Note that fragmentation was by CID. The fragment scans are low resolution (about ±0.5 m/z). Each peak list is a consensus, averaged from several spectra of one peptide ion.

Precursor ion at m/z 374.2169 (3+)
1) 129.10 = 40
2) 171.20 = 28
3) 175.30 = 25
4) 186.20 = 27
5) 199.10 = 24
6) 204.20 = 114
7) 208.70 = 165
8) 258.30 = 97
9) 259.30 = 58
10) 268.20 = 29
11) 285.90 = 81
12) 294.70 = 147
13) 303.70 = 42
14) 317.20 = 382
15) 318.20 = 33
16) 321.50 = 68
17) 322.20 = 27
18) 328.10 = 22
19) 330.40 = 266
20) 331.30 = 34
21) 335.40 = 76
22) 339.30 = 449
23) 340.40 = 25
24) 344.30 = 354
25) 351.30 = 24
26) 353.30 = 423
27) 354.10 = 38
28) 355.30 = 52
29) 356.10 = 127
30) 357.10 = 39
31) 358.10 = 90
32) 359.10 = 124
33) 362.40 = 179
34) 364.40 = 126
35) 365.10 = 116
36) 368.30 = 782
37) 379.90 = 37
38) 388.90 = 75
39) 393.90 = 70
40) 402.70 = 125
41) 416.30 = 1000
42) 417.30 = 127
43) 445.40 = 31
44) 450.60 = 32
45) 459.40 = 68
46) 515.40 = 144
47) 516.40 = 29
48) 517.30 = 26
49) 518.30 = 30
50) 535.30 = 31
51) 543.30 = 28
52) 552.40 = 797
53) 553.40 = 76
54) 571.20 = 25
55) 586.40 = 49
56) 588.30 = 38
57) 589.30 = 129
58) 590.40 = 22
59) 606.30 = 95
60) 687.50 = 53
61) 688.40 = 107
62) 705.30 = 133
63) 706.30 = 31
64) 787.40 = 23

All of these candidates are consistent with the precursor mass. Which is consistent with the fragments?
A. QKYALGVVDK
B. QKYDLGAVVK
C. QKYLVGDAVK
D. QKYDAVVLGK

Best fit: D

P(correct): 0.99
Peak labels:
* 204.20 = y2
* 208.70 = y4 2+
* 258.30 = y5 2+
* 294.70 = b5-H2O 2+
* 303.70 = b5 2+
* 317.20 = y3
* 344.30 = b6-H2O 2+
* 351.30 = y7 2+
* 353.30 = b6 2+
* 368.30 = parent-H2O 3+
* 402.70 = b7 2+
* 416.30 = y4
* 417.30 = y4 M+1
* 459.40 = b8 2+
* 515.40 = y5
* 516.40 = y5 M+1
* 535.30 = b4
* 586.40 = y6
* 588.30 = b5-H2O
* 589.30 = b5-NH3
* 590.40 = b5-NH3 M+1
* 606.30 = b5
* 705.30 = b6
* 706.30 = b6 M+1